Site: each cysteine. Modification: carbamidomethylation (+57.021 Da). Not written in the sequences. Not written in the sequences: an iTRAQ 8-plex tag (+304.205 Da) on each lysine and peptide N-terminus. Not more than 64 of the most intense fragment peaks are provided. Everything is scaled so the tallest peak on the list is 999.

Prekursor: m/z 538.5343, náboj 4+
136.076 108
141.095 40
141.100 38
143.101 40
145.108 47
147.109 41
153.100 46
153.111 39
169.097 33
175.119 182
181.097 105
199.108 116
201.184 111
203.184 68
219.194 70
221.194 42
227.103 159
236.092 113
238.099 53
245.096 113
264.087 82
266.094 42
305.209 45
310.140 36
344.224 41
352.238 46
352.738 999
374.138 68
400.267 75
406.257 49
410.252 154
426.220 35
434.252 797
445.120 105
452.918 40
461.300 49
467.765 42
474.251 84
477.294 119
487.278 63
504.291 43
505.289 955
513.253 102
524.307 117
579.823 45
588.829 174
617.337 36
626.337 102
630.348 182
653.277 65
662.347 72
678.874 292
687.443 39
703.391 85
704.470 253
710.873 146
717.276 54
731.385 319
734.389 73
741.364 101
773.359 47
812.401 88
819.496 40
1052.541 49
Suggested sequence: EAPEPM(+15.99)ELDDPKR, probability 99%
Molecular formula: C78[13C]14H151N23[15N]2O31S; Monoisotopic mass: 2150.1139 Da; Precursor error: -2.7 ppm; Share of listed intensity explained: 73%; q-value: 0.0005
Fragment annotation:
136.076 108 = unknown
141.095 40 = unknown
141.100 38 = internal AP-CO
143.101 40 = unknown
145.108 47 = unknown
147.109 41 = unknown
153.100 46 = unknown
153.111 39 = unknown
169.097 33 = internal AP
175.119 182 = y1
181.097 105 = unknown
199.108 116 = internal PE-CO
201.184 111 = unknown
203.184 68 = unknown
219.194 70 = unknown
221.194 42 = unknown
227.103 159 = internal PE
236.092 113 = unknown
238.099 53 = unknown
245.096 113 = internal PM(+15.99)
264.087 82 = unknown
266.094 42 = unknown
305.209 45 = tag ion
310.140 36 = unknown
344.224 41 = y3-NH3++
352.238 46 = unknown
352.738 999 = y3++
374.138 68 = internal EPM(+15.99)
400.267 75 = unknown
406.257 49 = a1
410.252 154 = y4++
426.220 35 = unknown
434.252 797 = b1
445.120 105 = unknown
452.918 40 = unknown
461.300 49 = unknown
467.765 42 = y5++
474.251 84 = y9+++
477.294 119 = a2
487.278 63 = b2-H2O
504.291 43 = unknown
505.289 955 = b2
513.253 102 = unknown
524.307 117 = y6++
579.823 45 = y7-H2O++
588.829 174 = y7++
617.337 36 = unknown
626.337 102 = unknown
630.348 182 = y8-CH4SO++
653.277 65 = unknown
662.347 72 = y8++
678.874 292 = y9-CH4SO++
687.443 39 = y3-NH3
703.391 85 = a4
704.470 253 = y3
710.873 146 = y9++
717.276 54 = internal PM(+15.99)ELDD
731.385 319 = b4
734.389 73 = unknown
741.364 101 = unknown
773.359 47 = unknown
812.401 88 = unknown
819.496 40 = y4
1052.541 49 = unknown

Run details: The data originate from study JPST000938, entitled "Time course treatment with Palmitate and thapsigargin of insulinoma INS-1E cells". The sample derives from Rattus rattus. Digestion enzyme: trypsin. Measured on LTQ Orbitrap Velos (HCD).